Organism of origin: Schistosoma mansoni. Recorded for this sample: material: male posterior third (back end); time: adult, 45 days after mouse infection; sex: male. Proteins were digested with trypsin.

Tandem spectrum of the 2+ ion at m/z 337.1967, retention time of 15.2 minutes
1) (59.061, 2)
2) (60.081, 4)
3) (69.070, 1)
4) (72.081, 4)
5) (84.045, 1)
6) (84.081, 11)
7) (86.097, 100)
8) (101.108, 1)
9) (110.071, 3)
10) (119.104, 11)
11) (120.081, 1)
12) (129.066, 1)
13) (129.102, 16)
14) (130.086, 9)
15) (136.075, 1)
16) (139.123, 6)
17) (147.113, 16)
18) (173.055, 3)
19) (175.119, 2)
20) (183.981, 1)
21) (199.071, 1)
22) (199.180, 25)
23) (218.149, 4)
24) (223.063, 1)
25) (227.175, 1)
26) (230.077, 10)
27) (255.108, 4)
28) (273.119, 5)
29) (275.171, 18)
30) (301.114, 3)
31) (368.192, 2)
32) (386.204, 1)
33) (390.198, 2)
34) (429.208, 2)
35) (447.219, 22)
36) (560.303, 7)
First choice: LIGDGAK
Conf.: 99%
Mods: none; Formula: C29H52N8O10; Theoretical neutral mass: 672.3806 Da; Precursor error: -2.7 ppm; Order taken from the database: none
Peak annotations:
86.097	imm. L/I
199.180	a2
447.219	y5
275.171	y3
147.113	y1
129.102	y1-H2O
84.081	imm. K-NH3
230.077	internal GDG
130.086	y1-NH3
560.303	y6
218.149	y2
301.114	internal GDGA
173.055	internal GD
390.198	y4
429.208	y5-H2O
129.066	internal GA
227.175	b2
101.108	imm. K